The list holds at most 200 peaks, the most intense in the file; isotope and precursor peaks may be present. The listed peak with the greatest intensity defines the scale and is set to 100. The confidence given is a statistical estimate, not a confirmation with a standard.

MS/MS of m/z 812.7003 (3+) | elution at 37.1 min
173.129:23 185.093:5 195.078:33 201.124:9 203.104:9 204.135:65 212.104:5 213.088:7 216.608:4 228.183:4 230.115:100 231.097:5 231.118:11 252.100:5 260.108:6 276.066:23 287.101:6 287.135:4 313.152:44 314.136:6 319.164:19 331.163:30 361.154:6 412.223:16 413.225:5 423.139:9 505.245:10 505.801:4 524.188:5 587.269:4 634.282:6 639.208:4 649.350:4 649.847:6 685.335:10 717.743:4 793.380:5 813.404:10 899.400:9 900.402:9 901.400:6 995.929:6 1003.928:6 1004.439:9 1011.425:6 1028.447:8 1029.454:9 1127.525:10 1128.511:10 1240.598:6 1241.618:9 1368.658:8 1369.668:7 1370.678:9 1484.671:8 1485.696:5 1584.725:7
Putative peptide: TQTVC(+57.02)N(+0.98)FTDGALVQ(+0.98)HQEWDGK
Chance of being right: 0.70
Other candidates: TQTVC(+57.02)N(+0.98)FTDGALVQHQ(+0.98)EWDGK [0.15]
The doubt is over which residue is modified.
From protein: Fatty acid-binding protein 5 (FABP5, P55052)
Residues: 83-103
Annotation for the leading candidate:
b2	230.115
y2	204.135
b3-H2O	313.152
b3	331.163
internal C(+57.02)N(+0.98)	276.066
internal TV-CO	173.129
y3	319.164
b4-H2O	412.223
b2 13C	231.118
y4	505.245
y9	1127.525
y8 13C	1029.454
y7	899.400
y12 13C2	1370.678
y7 13C	900.402
internal TV	201.124
y8	1028.447
y12	1368.658
b2-NH3	213.088
y12 13C	1369.668
y14	1584.725
y5	634.282
y8-NH3	1011.425
b3-NH3	314.136
internal TVC(+57.02)	361.154
y7 13C2	901.400
y10	1240.598
internal VC(+57.02)	260.108
y17++	1003.928
b2-H2O	212.104
b4-H2O 13C	413.225

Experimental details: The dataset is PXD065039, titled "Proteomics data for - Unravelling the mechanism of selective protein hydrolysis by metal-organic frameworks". Sample source (organism): Bos taurus. Proteins were digested with trypsin. Instrument | Q Exactive HF.